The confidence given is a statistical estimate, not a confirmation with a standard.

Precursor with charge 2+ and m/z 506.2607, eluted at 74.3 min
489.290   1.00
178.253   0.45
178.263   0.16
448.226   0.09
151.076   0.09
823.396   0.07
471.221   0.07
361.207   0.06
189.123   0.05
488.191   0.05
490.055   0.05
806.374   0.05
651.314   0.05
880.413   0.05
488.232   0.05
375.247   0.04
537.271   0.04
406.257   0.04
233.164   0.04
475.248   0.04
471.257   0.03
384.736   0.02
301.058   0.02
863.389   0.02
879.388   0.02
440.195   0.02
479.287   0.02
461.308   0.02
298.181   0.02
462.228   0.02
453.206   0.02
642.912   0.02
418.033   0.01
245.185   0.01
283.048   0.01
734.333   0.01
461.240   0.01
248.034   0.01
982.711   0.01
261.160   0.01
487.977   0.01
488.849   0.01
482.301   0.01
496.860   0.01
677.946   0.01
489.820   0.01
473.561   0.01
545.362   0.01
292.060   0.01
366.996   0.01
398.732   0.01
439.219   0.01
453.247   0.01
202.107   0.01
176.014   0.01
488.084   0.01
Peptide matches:
  FIFENTAGL (0.99)
Molecular formula: C48H70N10O14 | Monoisotopic mass: 1010.5073 Da | Error: -0.4 ppm | Backbone bonds with an ion: 5 of 8 | Protein match: Meckelin (TMEM67, Q5HYA8) | Location: 273-281 | Species: Homo sapiens
Assignments: 189.123 (y2 +GL); 361.207 (y4 +TA); 475.248 (y5 +N); 261.160 (b2 +FI); 537.271 (b4 +FE); 651.314 (b5 +N); 823.396 (b7 +TA); 880.413 (b8 +G); 734.333 (y7-NH3); 806.374 (b7-NH3); 863.389 (b8-NH3); 233.164 (a2)

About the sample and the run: Sample source (organism): Homo sapiens. Recorded for this sample: material: brain tumor tissue; clinical group: medulloblastoma; extract: HLA class I immunoprecipitation (W6/32). Digestion: none; peptides measured without protease treatment. Run on Orbitrap Fusion Lumos, fragmented with CID.